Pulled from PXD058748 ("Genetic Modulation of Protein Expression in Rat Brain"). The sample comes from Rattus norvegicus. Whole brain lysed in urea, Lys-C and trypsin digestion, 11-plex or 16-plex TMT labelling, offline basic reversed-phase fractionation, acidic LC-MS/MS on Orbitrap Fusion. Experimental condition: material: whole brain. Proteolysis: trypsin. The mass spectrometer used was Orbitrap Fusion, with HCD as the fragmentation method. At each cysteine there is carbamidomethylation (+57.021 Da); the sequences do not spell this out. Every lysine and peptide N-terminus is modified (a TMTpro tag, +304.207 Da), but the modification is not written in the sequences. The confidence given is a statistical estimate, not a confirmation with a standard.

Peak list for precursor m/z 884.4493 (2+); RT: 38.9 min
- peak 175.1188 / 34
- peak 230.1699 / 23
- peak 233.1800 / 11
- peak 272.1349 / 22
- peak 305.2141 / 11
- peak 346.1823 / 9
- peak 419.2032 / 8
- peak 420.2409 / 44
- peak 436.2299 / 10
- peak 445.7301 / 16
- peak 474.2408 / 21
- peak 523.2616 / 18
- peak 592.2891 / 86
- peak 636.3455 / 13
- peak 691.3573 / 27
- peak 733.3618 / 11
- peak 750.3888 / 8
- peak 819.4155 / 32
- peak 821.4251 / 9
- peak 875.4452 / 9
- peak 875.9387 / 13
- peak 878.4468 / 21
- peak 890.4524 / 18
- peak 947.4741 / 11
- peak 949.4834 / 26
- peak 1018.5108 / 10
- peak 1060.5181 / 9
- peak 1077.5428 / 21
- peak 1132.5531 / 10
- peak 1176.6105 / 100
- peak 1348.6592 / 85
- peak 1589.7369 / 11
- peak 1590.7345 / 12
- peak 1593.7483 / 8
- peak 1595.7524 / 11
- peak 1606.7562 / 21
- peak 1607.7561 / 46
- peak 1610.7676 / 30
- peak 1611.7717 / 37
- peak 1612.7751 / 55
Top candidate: DGDVQAGANLSFNR
Chance of being right: 99%
Mods: only the fixed ones
Explained intensity: 68%
Bonds covered: 11 of 13
Precursor neutral mass: 1766.884 Da
Residues the ladder does not order: G2-D3, F12-N13
Peak assignments: y11 (1176.6105) | b3 (592.2891) | y13 (1348.6592) | b1 (420.2409) | y1 (175.1188) | b5 (819.4155) | b4 (691.3573) | y9 (949.4834) | y2-NH3 (272.1349) | y8 (878.4468) | y10 (1077.5428) | b6 (890.4524) | y4 (523.2616) | y5 (636.3455) | precursor-NH3²⁺ (875.9387) | b7 (947.4741) | cleaved tag (305.2141) | y6-NH3 (733.3618) | b9 (1132.5531) | b8 (1018.5108) | y3 (436.2299) | precursor-H2O²⁺ (875.4452) | y7 (821.4251) | y10-NH3 (1060.5181) | y6 (750.3888) | y3-NH3 (419.2032)